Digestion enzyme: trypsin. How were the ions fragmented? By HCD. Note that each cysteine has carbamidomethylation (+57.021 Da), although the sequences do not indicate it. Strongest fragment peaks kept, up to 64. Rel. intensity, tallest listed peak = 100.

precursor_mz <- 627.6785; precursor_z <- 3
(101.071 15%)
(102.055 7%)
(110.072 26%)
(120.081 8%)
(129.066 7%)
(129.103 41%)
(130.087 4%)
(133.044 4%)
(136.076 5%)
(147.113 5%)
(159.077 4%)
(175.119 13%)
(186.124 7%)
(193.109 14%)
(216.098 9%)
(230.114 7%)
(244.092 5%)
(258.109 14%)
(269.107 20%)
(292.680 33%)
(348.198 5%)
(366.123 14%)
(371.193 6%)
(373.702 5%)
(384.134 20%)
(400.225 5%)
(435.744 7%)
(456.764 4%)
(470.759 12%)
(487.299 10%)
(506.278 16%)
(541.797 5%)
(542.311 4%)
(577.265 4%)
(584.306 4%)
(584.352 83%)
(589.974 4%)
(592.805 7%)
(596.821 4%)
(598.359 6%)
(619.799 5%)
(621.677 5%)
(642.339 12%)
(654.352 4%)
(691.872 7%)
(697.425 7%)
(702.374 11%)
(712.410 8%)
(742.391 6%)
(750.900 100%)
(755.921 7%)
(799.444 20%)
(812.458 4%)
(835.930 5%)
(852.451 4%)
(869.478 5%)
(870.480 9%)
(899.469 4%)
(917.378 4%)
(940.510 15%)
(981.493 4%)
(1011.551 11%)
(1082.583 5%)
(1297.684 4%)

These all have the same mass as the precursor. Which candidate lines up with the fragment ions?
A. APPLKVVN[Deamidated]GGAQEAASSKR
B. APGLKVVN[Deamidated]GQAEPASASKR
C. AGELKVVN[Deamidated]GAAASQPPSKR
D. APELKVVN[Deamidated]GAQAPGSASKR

The peptide is AGELKVVN[Deamidated]GAAASQPPSKR (C). Matched b and y ion counts: 1 for A, 1 for B, 27 for C and 1 for D.

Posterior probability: 99%
Peak labels: a2 101.071, imm E 102.055, b2 129.066, int(AS) 159.077, y1 175.119, int(SQ) 216.098, a3 230.114, int(N[Deamidated]GA) 244.092, b3 258.109, y5++ 292.680, y6-NH3++ 348.198, b4 371.193, y7++ 400.225, y8++ 435.744, b10++ 470.759, y4 487.299, b11++ 506.278, b12++ 541.797, y5 584.352, y12++ 592.805, b6 598.359, p-H2O+++ 621.677, y13++ 642.339, y14++ 691.872, b7 697.425, y6 712.410, y15++ 755.921, y7 799.444, b8 812.458, b9-NH3 852.451, b9 869.478, y8 870.480, b10 940.510, b11 1011.551, b12 1082.583, b14 1297.684